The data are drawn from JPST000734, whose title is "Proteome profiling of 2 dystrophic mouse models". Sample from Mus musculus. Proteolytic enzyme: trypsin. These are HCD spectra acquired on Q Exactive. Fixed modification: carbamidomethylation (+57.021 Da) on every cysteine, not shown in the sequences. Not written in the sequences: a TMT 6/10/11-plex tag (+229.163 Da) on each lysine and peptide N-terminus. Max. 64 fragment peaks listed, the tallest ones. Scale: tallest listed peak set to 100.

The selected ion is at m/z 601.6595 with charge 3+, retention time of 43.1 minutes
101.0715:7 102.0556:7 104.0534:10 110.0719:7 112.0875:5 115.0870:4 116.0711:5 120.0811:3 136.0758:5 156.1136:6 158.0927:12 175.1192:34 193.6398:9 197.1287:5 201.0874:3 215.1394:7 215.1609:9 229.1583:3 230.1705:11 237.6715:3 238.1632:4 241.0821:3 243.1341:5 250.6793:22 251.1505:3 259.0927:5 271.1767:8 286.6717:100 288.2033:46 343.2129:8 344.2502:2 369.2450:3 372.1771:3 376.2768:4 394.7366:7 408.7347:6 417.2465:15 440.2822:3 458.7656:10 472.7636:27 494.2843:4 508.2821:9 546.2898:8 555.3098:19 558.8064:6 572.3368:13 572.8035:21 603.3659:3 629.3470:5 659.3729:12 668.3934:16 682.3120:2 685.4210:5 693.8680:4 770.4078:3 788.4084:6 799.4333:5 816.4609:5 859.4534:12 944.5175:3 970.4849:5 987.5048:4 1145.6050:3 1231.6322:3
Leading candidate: RAN[Deamidated]LMQAEIEELR [99%]
Theoretical neutral mass: 1801.9559 Da; Error: +0.4 ppm; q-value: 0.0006; From protein: Myosin-4 (Myh4, Q5SX39); Protein positions: 1681-1693; Neutral mass: 1801.957 Da; Stretches of unproven order: none
Peak assignments:
mz,ion
101.0715,immonium Q
102.0556,immonium E
104.0534,immonium M
112.0875,immonium R-NH3
158.0927,y1-NH3
175.1192,y1
193.6398,b1^2
201.0874,int AE
215.1394,int EI-CO
229.1583,b2^2
230.1705,cleaved tag
241.0821,int EE-H2O
243.1341,int EI
259.0927,int EE
271.1767,y2-NH3
286.6717,b3^2
288.2033,y2
343.2129,b4^2
372.1771,int EIE
408.7347,b5^2
417.2465,y3
440.2822,b2-NH3
472.7636,b6^2
508.2821,b7^2
546.2898,y4
555.3098,b3-NH3
572.3368,b3
572.8035,b8^2
629.3470,b9^2
659.3729,y5
668.3934,b4-NH3
685.4210,b4
693.8680,b10^2
770.4078,y6-H2O
788.4084,y6
799.4333,b5-NH3
816.4609,b5
859.4534,y7
944.5175,b6
970.4849,y8-NH3
987.5048,y8
1231.6322,y10